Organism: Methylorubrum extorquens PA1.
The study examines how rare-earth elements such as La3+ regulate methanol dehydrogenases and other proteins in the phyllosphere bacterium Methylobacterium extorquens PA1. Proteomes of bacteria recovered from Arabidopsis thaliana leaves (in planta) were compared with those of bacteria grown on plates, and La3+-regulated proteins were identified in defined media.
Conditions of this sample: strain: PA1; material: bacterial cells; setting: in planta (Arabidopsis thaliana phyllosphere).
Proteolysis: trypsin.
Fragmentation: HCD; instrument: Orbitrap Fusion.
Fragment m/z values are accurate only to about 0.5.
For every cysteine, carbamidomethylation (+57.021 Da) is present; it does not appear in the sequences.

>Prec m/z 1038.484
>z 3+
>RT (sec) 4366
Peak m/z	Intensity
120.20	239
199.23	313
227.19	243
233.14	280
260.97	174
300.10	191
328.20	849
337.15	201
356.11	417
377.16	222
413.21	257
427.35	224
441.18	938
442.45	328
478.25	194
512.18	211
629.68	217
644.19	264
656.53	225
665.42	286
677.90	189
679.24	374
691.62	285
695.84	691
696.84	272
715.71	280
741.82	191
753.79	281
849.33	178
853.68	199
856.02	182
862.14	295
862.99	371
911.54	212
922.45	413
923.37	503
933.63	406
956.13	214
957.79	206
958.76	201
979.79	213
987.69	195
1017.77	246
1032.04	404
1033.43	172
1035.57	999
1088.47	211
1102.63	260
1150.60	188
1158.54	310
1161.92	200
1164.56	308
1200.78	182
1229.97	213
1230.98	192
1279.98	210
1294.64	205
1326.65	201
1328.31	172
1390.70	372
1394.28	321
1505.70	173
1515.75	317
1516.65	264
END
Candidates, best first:
* VDILVNNAAHQATFNDPEEISDEEWEK: 0.90
PTMs: none; Calculated mass: 3112.4262 Da; Explained intensity: 33%; Bonds covered: 9 of 26; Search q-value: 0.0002; Measured neutral mass: 3112.430 Da
Ions assigned: F immonium 120.20, b3 328.20, b4 441.18, b13-18^2 665.42, y11^2 695.84, b16-18^2 853.68, y7 922.45, y8 1035.57, y18^2 1102.63, y9 1164.56, b24^2 1326.65, y23-18^2 1328.31, y11 1390.70, y12 1505.70